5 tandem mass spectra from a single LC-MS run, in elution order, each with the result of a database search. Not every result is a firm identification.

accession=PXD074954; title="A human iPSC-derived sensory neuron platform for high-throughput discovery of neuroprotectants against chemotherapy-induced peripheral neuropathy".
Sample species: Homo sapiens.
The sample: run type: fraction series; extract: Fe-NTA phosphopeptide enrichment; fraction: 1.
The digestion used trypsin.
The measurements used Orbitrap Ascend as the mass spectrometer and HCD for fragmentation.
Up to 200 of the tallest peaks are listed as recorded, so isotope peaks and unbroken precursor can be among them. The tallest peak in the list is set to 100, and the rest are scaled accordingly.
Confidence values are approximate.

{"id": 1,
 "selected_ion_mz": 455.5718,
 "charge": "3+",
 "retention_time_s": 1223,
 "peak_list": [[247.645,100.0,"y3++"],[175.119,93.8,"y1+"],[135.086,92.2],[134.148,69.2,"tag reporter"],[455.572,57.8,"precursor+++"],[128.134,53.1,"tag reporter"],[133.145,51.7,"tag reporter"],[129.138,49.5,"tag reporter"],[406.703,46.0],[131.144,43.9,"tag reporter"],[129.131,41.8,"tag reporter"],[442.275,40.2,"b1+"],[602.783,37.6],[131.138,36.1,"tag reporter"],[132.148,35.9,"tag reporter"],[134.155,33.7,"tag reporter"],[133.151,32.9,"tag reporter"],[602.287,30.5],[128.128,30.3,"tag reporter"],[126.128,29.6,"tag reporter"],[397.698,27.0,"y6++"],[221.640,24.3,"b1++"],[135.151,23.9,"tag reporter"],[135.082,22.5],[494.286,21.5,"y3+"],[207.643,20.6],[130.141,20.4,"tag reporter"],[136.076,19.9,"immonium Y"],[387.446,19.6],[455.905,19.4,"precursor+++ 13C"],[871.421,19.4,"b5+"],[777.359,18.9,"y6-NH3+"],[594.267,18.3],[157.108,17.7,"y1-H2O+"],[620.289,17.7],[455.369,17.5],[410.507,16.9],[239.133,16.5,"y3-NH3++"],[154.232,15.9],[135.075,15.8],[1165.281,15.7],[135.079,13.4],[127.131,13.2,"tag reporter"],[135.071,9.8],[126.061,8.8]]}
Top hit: [TMTpro]-HEANDYRR, probability 55%
Precursor neutral mass: 1363.694 Da

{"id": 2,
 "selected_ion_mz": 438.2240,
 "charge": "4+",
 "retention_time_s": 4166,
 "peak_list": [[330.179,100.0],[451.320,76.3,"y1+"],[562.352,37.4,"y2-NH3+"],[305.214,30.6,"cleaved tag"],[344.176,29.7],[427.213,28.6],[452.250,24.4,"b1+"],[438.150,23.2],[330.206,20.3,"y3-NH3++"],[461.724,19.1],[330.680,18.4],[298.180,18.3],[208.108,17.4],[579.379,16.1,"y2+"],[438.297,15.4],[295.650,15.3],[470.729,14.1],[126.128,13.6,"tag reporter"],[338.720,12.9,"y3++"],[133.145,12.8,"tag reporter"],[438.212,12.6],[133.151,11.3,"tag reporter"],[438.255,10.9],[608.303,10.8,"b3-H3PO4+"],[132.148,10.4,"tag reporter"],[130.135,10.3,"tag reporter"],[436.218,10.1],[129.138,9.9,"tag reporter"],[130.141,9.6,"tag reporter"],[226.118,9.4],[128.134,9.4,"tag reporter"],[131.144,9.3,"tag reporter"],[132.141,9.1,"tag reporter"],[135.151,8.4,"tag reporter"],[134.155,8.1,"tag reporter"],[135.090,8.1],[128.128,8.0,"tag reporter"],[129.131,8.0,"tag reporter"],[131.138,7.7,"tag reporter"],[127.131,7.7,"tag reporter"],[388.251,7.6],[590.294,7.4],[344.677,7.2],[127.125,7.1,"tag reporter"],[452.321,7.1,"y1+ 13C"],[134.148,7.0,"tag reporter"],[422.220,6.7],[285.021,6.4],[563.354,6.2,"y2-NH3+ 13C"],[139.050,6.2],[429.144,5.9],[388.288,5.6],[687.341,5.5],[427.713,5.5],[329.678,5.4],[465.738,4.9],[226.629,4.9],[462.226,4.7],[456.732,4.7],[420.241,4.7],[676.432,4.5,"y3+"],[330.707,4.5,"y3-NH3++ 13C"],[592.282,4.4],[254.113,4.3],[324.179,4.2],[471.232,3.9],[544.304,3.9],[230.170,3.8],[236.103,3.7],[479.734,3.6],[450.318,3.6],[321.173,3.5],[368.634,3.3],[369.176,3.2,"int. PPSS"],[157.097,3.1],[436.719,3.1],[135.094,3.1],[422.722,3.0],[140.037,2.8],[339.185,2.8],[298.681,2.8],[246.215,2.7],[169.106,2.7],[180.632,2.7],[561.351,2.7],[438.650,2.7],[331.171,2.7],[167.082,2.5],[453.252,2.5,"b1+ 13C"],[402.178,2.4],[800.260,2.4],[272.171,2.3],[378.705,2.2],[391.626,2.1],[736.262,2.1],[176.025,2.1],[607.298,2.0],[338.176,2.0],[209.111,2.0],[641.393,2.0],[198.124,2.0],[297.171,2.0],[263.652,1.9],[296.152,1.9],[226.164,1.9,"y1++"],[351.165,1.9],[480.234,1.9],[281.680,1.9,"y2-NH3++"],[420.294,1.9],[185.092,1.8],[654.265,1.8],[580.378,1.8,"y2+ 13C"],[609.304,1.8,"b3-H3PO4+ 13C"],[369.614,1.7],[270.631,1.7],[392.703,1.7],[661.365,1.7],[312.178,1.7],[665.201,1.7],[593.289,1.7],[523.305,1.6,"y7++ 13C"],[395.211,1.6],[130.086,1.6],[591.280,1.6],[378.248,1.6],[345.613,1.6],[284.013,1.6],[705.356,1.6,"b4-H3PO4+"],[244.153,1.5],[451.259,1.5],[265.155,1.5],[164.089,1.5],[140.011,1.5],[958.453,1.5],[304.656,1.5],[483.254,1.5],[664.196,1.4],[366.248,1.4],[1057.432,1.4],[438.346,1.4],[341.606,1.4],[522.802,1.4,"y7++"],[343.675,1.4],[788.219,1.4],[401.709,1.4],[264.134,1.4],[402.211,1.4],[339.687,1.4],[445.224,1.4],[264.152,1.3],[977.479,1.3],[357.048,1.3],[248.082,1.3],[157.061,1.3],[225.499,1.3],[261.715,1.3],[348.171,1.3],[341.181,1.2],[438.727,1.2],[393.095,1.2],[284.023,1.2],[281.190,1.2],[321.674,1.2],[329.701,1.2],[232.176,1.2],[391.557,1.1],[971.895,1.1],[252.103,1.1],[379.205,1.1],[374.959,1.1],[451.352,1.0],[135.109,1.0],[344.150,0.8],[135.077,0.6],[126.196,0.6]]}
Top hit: [TMTpro]-M[Oxidation]SS[Phospho]PPSSPQK[TMTpro], probability 80% or [TMTpro]-M[Oxidation]S[Phospho]SPPSSPQK[TMTpro], probability 15% or [TMTpro]-M[Oxidation]SSPPSS[Phospho]PQK[TMTpro], probability 5%
Positional isomers that this scan does not fully resolve.
Organism: Homo sapiens
Precursor neutral mass: 1748.867 Da

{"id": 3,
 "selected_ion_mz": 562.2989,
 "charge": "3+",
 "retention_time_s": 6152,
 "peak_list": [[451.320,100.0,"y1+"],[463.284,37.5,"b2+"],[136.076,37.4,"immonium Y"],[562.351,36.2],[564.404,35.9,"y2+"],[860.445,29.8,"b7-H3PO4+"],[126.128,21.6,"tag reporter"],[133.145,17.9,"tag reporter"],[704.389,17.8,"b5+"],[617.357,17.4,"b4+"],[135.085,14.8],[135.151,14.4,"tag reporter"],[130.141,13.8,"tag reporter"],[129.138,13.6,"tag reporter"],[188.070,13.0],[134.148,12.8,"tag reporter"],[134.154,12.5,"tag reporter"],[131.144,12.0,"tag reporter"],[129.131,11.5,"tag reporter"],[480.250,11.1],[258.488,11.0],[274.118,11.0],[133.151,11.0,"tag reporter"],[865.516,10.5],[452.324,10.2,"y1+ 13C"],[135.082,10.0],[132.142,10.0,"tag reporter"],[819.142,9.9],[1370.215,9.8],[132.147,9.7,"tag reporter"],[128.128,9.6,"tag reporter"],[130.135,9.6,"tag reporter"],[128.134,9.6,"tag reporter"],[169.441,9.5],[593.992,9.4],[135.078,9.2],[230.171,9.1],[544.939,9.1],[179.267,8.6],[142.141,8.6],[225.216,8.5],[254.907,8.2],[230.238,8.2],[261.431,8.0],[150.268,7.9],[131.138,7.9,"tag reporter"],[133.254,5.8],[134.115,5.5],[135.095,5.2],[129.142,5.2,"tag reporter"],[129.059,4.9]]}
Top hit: [TMTpro]-ASPGSS[Phospho]SYLK[TMTpro], probability 45% or [TMTpro]-ASPGSSS[Phospho]YLK[TMTpro], probability 40% or [TMTpro]-ASPGSSSY[Phospho]LK[TMTpro], probability 5%
Positional isomers that this scan does not fully resolve.
Organism: Homo sapiens
Precursor neutral mass: 1683.875 Da

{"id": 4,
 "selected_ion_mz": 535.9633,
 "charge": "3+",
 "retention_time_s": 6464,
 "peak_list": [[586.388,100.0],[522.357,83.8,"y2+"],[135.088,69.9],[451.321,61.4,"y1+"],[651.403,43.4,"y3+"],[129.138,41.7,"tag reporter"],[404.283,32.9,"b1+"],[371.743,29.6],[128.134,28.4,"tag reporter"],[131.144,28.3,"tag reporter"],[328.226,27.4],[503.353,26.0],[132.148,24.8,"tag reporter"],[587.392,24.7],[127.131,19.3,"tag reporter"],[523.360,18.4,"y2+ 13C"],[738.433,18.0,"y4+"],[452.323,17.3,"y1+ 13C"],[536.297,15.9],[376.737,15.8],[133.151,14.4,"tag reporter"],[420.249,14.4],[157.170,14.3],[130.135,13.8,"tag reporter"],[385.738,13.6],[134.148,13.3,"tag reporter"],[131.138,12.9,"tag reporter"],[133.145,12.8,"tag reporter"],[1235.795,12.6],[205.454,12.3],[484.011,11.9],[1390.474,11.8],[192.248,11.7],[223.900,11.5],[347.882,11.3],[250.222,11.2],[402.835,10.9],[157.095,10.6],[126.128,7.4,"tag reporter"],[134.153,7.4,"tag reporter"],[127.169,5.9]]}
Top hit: [TMTpro]-VPVTS[Phospho]SEAK[TMTpro], probability 50% or [TMTpro]-VPVT[Phospho]SSEAK[TMTpro], probability 40%
Positional isomers that this scan does not fully resolve.
Organism: Homo sapiens
Precursor neutral mass: 1604.868 Da

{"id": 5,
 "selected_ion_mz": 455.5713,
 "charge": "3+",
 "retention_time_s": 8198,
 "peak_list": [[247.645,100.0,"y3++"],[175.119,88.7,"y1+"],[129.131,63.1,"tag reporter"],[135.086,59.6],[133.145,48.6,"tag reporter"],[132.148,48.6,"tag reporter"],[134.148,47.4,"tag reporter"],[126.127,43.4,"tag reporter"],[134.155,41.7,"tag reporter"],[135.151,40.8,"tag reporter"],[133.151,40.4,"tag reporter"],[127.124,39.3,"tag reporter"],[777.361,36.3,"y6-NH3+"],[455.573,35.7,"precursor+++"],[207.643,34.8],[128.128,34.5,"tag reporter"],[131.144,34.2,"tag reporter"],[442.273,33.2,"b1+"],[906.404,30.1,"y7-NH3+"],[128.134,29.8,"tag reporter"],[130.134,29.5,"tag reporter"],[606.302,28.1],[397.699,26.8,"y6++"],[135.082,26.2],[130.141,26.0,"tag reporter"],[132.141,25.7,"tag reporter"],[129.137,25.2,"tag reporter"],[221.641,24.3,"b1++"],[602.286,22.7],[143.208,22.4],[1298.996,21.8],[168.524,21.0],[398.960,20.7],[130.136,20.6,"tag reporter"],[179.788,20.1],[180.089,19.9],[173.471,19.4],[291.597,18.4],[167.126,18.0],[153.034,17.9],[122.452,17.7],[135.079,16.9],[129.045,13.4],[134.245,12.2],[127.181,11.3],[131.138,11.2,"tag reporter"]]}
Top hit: [TMTpro]-HEANDYRR, probability 65%
Precursor neutral mass: 1363.692 Da